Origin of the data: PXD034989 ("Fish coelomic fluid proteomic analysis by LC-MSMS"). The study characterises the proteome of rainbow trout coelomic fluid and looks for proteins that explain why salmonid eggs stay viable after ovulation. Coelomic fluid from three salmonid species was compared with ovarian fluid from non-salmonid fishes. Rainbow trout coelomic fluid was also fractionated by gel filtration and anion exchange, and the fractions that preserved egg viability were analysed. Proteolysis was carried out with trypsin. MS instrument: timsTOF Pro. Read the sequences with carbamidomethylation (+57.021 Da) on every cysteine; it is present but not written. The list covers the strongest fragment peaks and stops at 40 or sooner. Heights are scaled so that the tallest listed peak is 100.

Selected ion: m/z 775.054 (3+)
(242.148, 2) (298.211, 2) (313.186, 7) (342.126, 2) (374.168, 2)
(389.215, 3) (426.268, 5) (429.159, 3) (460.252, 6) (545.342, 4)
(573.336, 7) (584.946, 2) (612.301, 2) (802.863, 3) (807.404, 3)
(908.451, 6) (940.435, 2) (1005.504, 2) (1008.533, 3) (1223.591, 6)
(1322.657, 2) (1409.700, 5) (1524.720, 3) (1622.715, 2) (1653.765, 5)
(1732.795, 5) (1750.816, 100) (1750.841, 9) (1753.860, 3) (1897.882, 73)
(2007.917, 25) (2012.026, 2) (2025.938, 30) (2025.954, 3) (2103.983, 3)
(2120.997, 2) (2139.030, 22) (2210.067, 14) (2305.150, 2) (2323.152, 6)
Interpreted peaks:
| m/z | ion |
|---|---|
| 807.404 | y6 |
| 908.451 | y7 |
| 1223.591 | y10 |
| 612.301 | y10++ |
| 1322.657 | y11 |
| 1409.700 | y12 |
| 1524.720 | y13 |
| 1653.765 | y14 |
| 1750.816 | y15 |
| 1897.882 | y16 |
| 2025.954 | y17 |
| 2139.030 | y18 |
| 2210.067 | y19 |
| 298.211 | b3 |
| 426.268 | b4 |
| 573.336 | b5 |
| 1732.795 | y15-H2O |
| 940.435 | y16-H2O++ |
| 2007.917 | y17-H2O |
| 2120.997 | y18-H2O |
| 545.342 | a5 |
| 2323.152 | parent |
| 242.148 | internal-IQ |
| 313.186 | internal-AIQ |
| 342.126 | internal-PED |
| 374.168 | internal-FPE |
| 389.215 | internal-IQF |
| 429.159 | internal-PEDS |
| 460.252 | internal-AIQF |
Proposed peptides:
- IAIQFPEDSVSEVTQNRFDK 99%
PTMs: none
Cleavages seen: 12 of 19
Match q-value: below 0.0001
Measured neutral mass: 2322.140 Da